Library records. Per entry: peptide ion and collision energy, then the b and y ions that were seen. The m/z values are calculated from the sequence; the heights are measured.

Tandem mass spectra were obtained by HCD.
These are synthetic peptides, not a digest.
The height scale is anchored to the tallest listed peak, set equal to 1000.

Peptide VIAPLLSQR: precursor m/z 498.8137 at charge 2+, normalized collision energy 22
213.1598 810 (b2)
284.1969 480 (b3)
357.2189 880 (y6^2)
390.2096 80 (y3)
392.7374 1000 (y7^2)
449.2794 30 (y8^2)
494.3337 20 (b5)
503.2936 70 (y4)
607.4178 20 (b6)
616.3777 50 (y5)
713.4304 880 (y6)
784.4676 820 (y7)
897.5516 30 (y8)

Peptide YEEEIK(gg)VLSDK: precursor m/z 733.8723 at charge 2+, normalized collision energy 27
147.1128 80 (y1)
262.1397 170 (y2)
293.1132 820 (b2)
349.1718 610 (y3)
422.1558 270 (b3)
458.7767 50 (y7^2)
462.2558 390 (y4)
523.2980 20 (y8^2)
551.1984 350 (b4)
561.3243 420 (y5)
587.8193 260 (y9^2)
652.3406 160 (y10^2)
664.2825 140 (b5)
803.4622 780 (y6)
906.4203 130 (b6)
916.5462 520 (y7)
1005.4888 140 (b7)
1045.5887 520 (y8)
1118.5729 200 (b8)
1174.6313 1000 (y9)
1303.6740 130 (y10)
1320.6318 30 (b10)

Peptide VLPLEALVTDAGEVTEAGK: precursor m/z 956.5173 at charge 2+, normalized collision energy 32
147.1128 40 (y1)
204.1343 150 (y2)
213.1598 170 (b2)
275.1714 230 (y3)
310.2125 150 (b3)
404.2140 120 (y4)
423.2966 60 (b4)
505.2617 330 (y5)
552.3392 50 (b5)
604.3301 180 (y6)
623.3763 500 (b6)
733.3727 80 (y7)
736.4603 160 (b7)
790.3941 260 (y8)
835.5287 60 (b8)
850.4411 100 (y17^2)
861.4312 310 (y9)
976.4582 370 (y10)
1077.5059 1000 (y11)
1176.5742 690 (y12)
1289.6583 280 (y13)
1360.6954 250 (y14)
1489.7380 150 (y15)
1699.8749 50 (y17)

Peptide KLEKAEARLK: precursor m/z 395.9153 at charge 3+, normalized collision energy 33
147.1128 120 (y1)
242.1863 40 (b2)
244.1712 213 (y4^2)
260.1969 27 (y2)
344.2110 107 (y6^2)
371.2289 93 (b3)
408.2585 427 (y7^2)
416.2980 53 (y3)
463.7745 227 (b8^2)
472.7798 213 (y8^2)
487.3351 467 (y4)
499.3239 27 (b4)
520.3166 53 (b9^2)
529.3218 387 (y9^2)
616.3777 520 (y5)
687.4148 1000 (y6)
815.5098 347 (y7)
926.5418 27 (b8)
944.5524 93 (y8)

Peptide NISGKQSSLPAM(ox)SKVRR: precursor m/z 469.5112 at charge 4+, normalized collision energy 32
175.1190 110 (y1)
228.1343 150 (b2)
315.1663 20 (b3)
320.8518 220 (y8^3)
396.7291 20 (y6^2)
432.2476 60 (y7^2)
480.7740 1000 (y8^2)
500.2827 10 (b5)
501.9523 90 (y13^3)
520.9595 100 (y14^3)
537.3160 90 (y9^2)
549.9702 810 (y15^3)
580.8320 130 (y10^2)
587.6649 50 (y16^3)
624.3481 360 (y11^2)
688.3774 320 (y12^2)
802.4053 30 (b8)

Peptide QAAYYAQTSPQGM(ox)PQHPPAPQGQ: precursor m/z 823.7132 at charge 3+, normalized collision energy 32
136.0737 480 (Imm-Y)
147.0764 190 (y1)
200.1030 220 (b2)
204.0979 340 (y2)
271.1401 340 (b3)
429.2092 790 (y4)
434.2034 190 (b4)
528.7647 70 (y10^2)
597.2667 200 (b5)
668.3038 190 (b6)
694.3519 1000 (y7)
743.3488 220 (y14^2)
796.3624 90 (b7)
831.4108 210 (y8)
984.4421 100 (b9)
1056.5221 690 (y10)
1260.5790 120 (y12)
1485.6903 90 (y14)

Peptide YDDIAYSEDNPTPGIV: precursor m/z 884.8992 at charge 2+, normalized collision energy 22
118.0863 10 (y1)
231.1703 50 (y2)
385.2445 1000 (y4)
394.1245 120 (b3)
486.2922 20 (y5)
507.2086 90 (b4)
578.2457 170 (b5)
583.3450 140 (y6)
697.3879 60 (y7)
741.3090 260 (b6)
828.3410 60 (b7)
941.4575 70 (y9)
957.3836 40 (b8)
1028.4895 270 (y10)
1072.4105 70 (b9)
1186.4535 110 (b10)
1191.5529 110 (y11)
1262.5900 70 (y12)
1384.5540 250 (b12)
1538.6282 70 (b14)